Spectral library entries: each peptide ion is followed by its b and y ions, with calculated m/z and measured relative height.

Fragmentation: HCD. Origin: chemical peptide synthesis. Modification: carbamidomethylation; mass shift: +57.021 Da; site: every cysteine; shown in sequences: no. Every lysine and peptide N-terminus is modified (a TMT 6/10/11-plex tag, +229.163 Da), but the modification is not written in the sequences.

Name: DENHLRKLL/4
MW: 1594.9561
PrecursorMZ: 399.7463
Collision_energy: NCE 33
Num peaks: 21
132.102 6 y1
245.186 2 y2
332.180 5 b6^3
336.901 34 y6^3
345.197 53 b1
363.174 8 b4^2
374.915 5 y7^3
379.776 38 y4^2
417.929 3 y8^3
419.716 2 b5^2
436.318 100 y5^2
451.266 8 b7^3
474.240 43 b2
488.961 6 b8^3
497.767 3 b6^2
504.848 40 y6^2
561.869 7 y7^2
588.283 38 b3
602.444 6 y3
626.390 2 y8^2
725.342 2 b4

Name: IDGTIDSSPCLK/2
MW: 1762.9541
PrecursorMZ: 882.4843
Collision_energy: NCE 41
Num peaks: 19
343.254 40 b1
376.276 64 y1
458.281 100 b2
489.360 30 y2
515.303 25 b3
616.350 50 b4
649.390 12 y3
729.434 16 b5
746.443 81 y4
833.475 15 y5
844.461 62 b6
920.507 22 y6
931.493 17 b7
1018.525 13 b8
1035.534 8 y7
1148.618 3 y8
1275.609 3 b10
1306.687 5 y10
1421.714 2 y11

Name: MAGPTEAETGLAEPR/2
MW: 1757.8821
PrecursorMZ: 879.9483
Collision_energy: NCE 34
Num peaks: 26
175.119 8 y1
272.172 100 y2
361.211 42 b1
401.214 2 y3
432.248 29 b2
472.251 4 y4
489.269 18 b3
585.336 1 y5
642.357 3 y6
687.370 3 b5
743.405 9 y7
816.412 9 b6
872.447 3 y8
887.449 5 b7
943.484 7 y9
1016.492 5 b8
1072.527 2 y10
1117.540 2 b9
1173.575 1 y11
1174.561 4 b10
1270.627 6 y12
1287.645 3 b11
1327.649 9 y13
1358.682 3 b12
1398.686 8 y14
1487.725 6 b13

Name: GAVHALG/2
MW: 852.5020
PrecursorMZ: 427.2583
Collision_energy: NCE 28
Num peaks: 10
189.123 3 y2
260.160 1 y3
297.682 100 b4^2
333.200 78 b5^2
358.229 2 b2
389.742 11 b6^2
397.219 2 y4
457.297 26 b3
594.356 8 b4
665.393 3 b5

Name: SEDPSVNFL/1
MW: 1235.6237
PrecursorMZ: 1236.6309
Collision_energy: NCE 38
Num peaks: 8
279.170 1 y2
317.202 11 b1
446.245 19 b2
561.272 100 b3
658.325 5 b4
745.357 17 b5
844.425 5 b6
958.468 6 b7

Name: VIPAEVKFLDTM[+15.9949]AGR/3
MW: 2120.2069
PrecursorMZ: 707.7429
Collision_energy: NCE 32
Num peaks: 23
175.119 12 y1
232.140 2 y2
303.178 2 y3
329.239 36 b1
442.323 49 b2
551.261 42 y5
598.394 24 b7^2
610.413 2 b4
642.353 7 y9^2
666.288 2 y6
671.929 12 b8^2
691.887 15 y10^2
728.471 15 b9^2
739.455 15 b5
779.372 3 y7
785.984 100 b10^2
836.508 7 b11^2
840.453 39 y13^2
896.995 19 y14^2
910.026 5 b12^2
926.440 4 y8
945.544 5 b13^2
974.055 11 b14^2

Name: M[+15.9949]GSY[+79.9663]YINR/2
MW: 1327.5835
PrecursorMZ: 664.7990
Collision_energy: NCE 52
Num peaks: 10
175.119 100 y1
289.162 33 y2
377.206 4 b1
402.246 12 y3
434.227 2 b2
521.259 6 b3
565.309 9 y4
808.339 8 y5
895.371 3 y6
952.392 9 y7

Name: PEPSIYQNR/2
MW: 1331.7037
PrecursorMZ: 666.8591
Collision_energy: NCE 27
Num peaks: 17
175.119 30 y1
289.162 4 y2
327.223 1 b1
417.220 3 y3
439.230 1 y7^2
456.266 100 b2
553.318 2 b3
580.284 6 y4
640.350 4 b4
693.368 1 y5
753.434 15 b5
780.400 1 y6
877.453 34 y7
916.498 7 b6
1006.495 2 y8
1044.556 5 b7
1158.599 5 b8

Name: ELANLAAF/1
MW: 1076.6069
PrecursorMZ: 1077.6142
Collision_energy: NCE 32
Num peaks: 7
359.213 42 b1
472.297 42 b2
543.334 46 b3
657.377 100 b4
770.461 73 b5
841.498 68 b6
912.535 31 b7

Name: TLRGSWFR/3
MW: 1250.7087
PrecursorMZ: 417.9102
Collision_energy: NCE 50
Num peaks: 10
175.119 100 y1
300.705 8 b3^2
322.187 28 y2
329.216 5 b4^2
331.218 85 b1
372.732 1 b5^2
444.302 18 b2
508.267 10 y3
595.299 6 y4
652.320 17 y5

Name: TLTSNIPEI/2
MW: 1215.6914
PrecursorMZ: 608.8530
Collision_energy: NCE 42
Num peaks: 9
132.102 4 y1
261.145 9 y2
331.218 23 b1
358.197 32 y3
444.302 27 b2
545.350 30 b3
632.382 38 b4
746.425 100 b5
859.509 7 b6

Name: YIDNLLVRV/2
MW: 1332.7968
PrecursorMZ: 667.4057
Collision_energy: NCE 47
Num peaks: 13
274.187 21 y2
373.256 6 y3
393.234 44 b1
486.340 5 y4
506.318 20 b2
599.424 4 y5
621.345 76 b3
713.467 30 y6
735.387 100 b4
828.494 4 y7
848.472 31 b5
941.578 3 y8
961.556 7 b6

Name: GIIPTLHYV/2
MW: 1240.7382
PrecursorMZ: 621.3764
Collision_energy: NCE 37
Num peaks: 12
281.150 12 y2
287.192 6 b1
400.276 38 b2
418.208 21 y3
481.305 19 b7^2
513.360 100 b3
562.837 4 b8^2
610.413 3 b4
711.460 76 b5
729.393 3 y6
824.544 88 b6
961.603 2 b7

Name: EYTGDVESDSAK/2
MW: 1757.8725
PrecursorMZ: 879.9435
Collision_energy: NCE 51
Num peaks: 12
359.213 100 b1
376.276 20 y1
447.313 8 y2
522.276 22 b2
534.345 12 y3
623.324 7 b3
649.372 1 y4
680.345 6 b4
736.404 2 y5
795.372 36 b5
894.441 1 b6
1023.483 1 b7